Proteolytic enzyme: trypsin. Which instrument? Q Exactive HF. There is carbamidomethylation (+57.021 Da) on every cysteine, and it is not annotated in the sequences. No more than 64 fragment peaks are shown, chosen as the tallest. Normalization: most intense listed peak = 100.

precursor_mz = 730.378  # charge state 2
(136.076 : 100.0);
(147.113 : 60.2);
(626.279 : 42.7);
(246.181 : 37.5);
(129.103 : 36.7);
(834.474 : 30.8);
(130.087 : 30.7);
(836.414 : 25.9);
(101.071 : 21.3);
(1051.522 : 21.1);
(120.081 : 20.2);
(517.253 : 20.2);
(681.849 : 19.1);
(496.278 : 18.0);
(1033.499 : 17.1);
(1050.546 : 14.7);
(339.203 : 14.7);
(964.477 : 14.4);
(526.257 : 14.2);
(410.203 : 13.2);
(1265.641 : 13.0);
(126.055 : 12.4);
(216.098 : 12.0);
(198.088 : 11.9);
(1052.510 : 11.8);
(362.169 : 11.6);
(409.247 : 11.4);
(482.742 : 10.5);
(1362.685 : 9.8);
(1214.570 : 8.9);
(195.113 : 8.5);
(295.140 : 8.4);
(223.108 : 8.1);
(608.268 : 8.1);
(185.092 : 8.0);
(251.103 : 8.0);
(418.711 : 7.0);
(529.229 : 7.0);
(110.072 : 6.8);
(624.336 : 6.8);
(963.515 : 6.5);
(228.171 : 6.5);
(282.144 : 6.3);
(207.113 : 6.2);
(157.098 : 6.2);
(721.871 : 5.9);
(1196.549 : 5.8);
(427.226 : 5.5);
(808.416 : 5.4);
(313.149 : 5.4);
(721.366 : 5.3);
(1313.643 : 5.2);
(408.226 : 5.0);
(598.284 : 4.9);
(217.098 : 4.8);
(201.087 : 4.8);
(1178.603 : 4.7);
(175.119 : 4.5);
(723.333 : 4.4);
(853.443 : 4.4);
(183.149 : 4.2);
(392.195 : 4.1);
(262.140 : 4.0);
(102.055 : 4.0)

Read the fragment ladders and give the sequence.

The precursor's neutral mass is 1458.741 Da, given m/z 730.378 and charge 2+.

y fragments, read from the C-terminus, starting with one water and one proton (19.018):
y1 147.113: +128.095 = K
y2 246.181: +99.068 = V
y3 409.247: +163.066 = Y
y4 496.278: +87.031 = S
y5 624.336: +128.058 = Q
y7 834.474: +210.138 = a gap that could be L/I + P
y8 963.515: +129.041 = E
y9 1050.546: +87.031 = S
y10 1178.603: +128.057 = Q
y11 1265.641: +87.038 = S
y12 1362.685: +97.044 = P
Beyond the last y ion, up to the whole peptide (MH+): 97.06 = P

The b-ion series, read from the N-terminus, with a start of 1.007 (one proton):
b2 195.113: +194.106 = perhaps P + P
b3 282.144: +87.031 = S
b4 410.203: +128.059 = Q
b6 626.279: +216.076 = a gap that could be D + T, or E + S
b7 723.333: +97.054 = P
b8 836.414: +113.081 = L/I
b9 964.477: +128.063 = Q
b11 1214.570: +250.093 = a gap that could be S + Y
b12 1313.643: +99.073 = V
Whole peptide (MH+, less water) minus the last b ion: 128.10 = K

Match: PPSQSEPLQSYVK, calculated mass 1458.735 Da. Note that the steps do not separate L from I.

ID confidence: 99%
Ion assignments: 136.076 immonium Y; 147.113 y1; 626.279 b6; 246.181 y2; 129.103 y1-H2O; 834.474 y7; 130.087 y1-NH3; 836.414 b8; 101.071 immonium Q; 681.849 y12(2+); 496.278 y4; 1033.499 b10-H2O; 1050.546 y9; 339.203 int(PLQ); 964.477 b9; 410.203 b4; 1265.641 y11; 216.098 int(SQ); 198.088 int(SQ-H2O); 409.247 y3; 1362.685 y12; 1214.570 b11; 195.113 b2; 295.140 int(PSQ-H2O); 223.108 int(SY-CO); 608.268 b6-H2O; 185.092 int(PS); 251.103 int(SY); 529.229 int(PSQSE); 624.336 y5; 963.515 y8; 228.171 y2-H2O; 282.144 b3; 157.098 int(PS-CO); 721.871 p-NH3(2+); 1196.549 b11-H2O; 808.416 a8; 313.149 int(PSQ); 721.366 p-H2O(2+); 1313.643 b12; 598.284 a6; 1178.603 y10; 723.333 b7; 392.195 b4-H2O; 102.055 immonium E